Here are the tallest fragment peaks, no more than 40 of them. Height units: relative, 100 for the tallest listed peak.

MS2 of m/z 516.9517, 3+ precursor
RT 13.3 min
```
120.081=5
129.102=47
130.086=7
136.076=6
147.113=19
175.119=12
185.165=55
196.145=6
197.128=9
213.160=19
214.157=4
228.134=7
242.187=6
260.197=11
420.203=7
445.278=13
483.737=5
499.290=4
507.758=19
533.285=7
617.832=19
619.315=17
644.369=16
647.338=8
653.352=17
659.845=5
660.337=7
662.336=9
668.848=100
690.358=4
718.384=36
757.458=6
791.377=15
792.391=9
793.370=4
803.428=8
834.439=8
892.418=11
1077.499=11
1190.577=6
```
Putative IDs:
1. IVVYRDGVSDGQLK 0.99
PTMs: none
Formula: C68H113N19O22
Intensity explained: 61%
Bonds covered: 7 of 13
Source protein: Piwi-like protein 2 (Piwil2, Q8CDG1)
Residues: 808-821
Taxon: Mus musculus
Neutral mass: 1547.833 Da
Identified fragments:
y1 147.113
y2 260.197
y4 445.278
y6 647.338
y11++ 619.315
y12++ 668.848
y13++ 718.384
b2 213.160
y1-H2O 129.102
y1-NH3 130.086
y2-H2O 242.187
y12-H2O++ 659.845
y12-NH3++ 660.337
a2 185.165
immonium Y 136.076

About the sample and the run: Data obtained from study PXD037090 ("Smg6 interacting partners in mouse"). The sample originates from Mus musculus. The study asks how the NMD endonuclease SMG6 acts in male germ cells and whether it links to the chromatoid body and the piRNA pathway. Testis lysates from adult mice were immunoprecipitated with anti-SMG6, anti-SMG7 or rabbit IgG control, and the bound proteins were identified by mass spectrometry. Conditions of this sample: material: chromatoid body from testis; genotype: Smg6 germ-cell conditional knockout (Ngn3-Cre); extract: DDX4 immunoprecipitation (chromatoid body isolation). Digestion protease: trypsin. MS2 spectra: HCD, acquired on LTQ Orbitrap Elite.